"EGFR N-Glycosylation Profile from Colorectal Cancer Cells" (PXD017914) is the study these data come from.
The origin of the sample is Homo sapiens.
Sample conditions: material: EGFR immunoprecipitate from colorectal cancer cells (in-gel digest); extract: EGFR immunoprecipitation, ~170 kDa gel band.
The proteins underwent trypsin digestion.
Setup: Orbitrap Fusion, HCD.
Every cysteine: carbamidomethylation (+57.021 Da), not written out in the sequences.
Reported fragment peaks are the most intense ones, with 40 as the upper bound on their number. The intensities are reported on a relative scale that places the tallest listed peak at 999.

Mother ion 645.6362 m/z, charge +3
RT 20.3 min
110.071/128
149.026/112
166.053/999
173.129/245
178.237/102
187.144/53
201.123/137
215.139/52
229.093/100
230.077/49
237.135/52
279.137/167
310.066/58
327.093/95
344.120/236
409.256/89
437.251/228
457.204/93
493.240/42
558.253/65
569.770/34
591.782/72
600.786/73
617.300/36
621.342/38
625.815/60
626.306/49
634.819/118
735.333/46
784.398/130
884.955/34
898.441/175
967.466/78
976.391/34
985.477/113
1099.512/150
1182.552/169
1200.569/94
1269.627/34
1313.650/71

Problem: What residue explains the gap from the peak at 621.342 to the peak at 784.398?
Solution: The peaks are 163.056 apart, matching tyrosine (Y) with residue mass 163.063.

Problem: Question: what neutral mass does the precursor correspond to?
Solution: With 1.00728 as the proton mass, (m/z − 1.00728) × 3 = 1933.887 Da.

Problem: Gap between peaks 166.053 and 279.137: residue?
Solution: Difference 113.084, in line with leucine or isoleucine (L/I) (residue mass 113.084).

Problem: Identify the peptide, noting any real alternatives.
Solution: SIVHPSYNSNTLNNDIM(ox)
Confidence in the match: high, 99%

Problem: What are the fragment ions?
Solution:
110.071  immonium H
166.053  y1
173.129  a2
201.123  b2
215.139  y2-CH4SO
229.093  int NN
230.077  int ND
237.135  int VH
279.137  y2
344.120  int NND
409.256  a4
437.251  b4
457.204  int LNND
493.240  b9^2+
558.253  y5-CH4SO
591.782  b11-H2O^2+
600.786  b11^2+
621.342  b6
735.333  y6
784.398  b7
898.441  b8
967.466  b9-H2O
985.477  b9
1099.512  b10
1182.552  b11-H2O
1200.569  b11
1313.650  b12